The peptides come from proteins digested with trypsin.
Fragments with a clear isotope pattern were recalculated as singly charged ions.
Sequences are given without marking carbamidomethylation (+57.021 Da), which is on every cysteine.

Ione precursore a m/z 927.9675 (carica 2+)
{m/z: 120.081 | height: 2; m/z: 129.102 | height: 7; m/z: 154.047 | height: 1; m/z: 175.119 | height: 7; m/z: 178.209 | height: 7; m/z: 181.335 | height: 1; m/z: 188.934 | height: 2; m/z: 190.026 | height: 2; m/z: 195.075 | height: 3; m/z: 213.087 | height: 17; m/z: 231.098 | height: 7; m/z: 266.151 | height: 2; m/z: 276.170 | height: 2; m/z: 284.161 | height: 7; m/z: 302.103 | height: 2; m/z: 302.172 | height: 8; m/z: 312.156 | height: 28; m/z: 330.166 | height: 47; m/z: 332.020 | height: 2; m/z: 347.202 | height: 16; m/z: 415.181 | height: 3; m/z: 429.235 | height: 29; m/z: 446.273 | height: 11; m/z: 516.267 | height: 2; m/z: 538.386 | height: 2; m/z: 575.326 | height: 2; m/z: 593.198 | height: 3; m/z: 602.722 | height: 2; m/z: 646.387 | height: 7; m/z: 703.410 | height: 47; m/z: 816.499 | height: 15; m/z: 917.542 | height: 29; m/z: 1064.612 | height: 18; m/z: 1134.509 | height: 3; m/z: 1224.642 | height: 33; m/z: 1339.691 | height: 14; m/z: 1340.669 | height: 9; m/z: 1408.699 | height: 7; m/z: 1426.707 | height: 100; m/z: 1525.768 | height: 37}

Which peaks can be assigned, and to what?
y1 +R 175.119, y2 +T 276.170, y3 +A 347.202, y4 +V 446.273, y6 +SI 646.387, y7 +G 703.410, y8 +I 816.499, y9 +T 917.542, y10 +F 1064.612, y11 +C 1224.642, y13 +SD 1426.707, y14 +V 1525.768, b2 +(ac)-ST 231.098, b3 +V 330.166, b4 +V 429.235, b5 +S 516.267, y13-H2O 1408.699, b2-H2O 213.087, b3-H2O 312.156, b10-H2O 1134.509, a3 302.172, F immonium 120.081

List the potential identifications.
(ac)-STVVSDCFTIGSIVATR
ID confidence: very strong
Next best: nothing close

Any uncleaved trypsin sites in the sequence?
No missed cleavages.